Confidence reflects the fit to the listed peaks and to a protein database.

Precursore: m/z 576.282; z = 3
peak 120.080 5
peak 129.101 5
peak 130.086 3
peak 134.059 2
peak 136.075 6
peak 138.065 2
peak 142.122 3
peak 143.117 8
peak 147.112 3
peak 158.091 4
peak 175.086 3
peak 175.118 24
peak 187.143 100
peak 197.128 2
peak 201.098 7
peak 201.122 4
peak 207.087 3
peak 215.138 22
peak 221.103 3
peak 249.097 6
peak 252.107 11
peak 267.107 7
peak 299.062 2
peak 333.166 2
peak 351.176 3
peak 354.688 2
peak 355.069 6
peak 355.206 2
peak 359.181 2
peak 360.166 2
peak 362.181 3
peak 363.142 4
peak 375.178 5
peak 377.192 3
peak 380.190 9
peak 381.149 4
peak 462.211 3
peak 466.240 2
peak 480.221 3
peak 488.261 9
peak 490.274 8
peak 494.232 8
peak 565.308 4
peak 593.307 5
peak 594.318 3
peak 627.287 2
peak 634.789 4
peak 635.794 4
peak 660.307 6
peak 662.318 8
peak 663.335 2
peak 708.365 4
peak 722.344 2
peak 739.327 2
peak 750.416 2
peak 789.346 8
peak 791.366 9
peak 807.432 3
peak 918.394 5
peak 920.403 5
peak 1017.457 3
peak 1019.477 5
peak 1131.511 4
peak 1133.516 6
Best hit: TLLEHNVEEGDIW[Oxidation]R (0.90)
Modifications: oxidation on W13; Molecular formula: C75H115N21O26; Theoretical neutral mass: 1725.8322 Da; Matched intensity: 67%; Bond coverage: 10 of 13; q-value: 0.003; Species: Nitrospira moscoviensis; Precursor neutral mass: 1725.824 Da; Order not shown by the fragments: T1-L2, L3-E4, G10-D11
Matched peaks: 158.091 is y1-17 | 175.118 is y1 | 187.143 is a2 | 197.128 is b2-18 | 215.138 is b2 | 249.097 is EH-18 internal | 252.107 is HN internal | 267.107 is EH internal | 351.176 is HNV internal | 354.688 is b6(2+) | 359.181 is y2-18 | 360.166 is y2-17 | 362.181 is LEH-18 internal | 363.142 is EHN-18 internal | 377.192 is y2 | 380.190 is LEH internal | 381.149 is EHN internal | 480.221 is EHNV internal | 490.274 is y3 | 494.232 is LEHN internal | 594.318 is b5 | 635.794 is y10(2+) | 662.318 is y5 | 708.365 is b6 | 791.366 is y6 | 807.432 is b7 | 920.403 is y7 | 1019.477 is y8 | 1133.516 is y9

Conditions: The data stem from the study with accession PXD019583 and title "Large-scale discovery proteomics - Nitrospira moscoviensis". The material is from Nitrospira moscoviensis. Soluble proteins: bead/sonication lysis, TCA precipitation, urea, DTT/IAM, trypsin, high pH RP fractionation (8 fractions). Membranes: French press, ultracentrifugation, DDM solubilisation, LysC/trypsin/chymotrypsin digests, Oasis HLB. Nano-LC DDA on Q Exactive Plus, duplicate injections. Sample conditions: run type: fraction series; strain: M-1; genome: NZ_CP011801.1; material: cells; medium: NOB mineral salts medium with nitrite; setting: membrane bioreactor, steady state; extract: soluble protein fraction, high pH reversed-phase fractionated; fraction: high pH fraction 3. Protein cleavage by trypsin.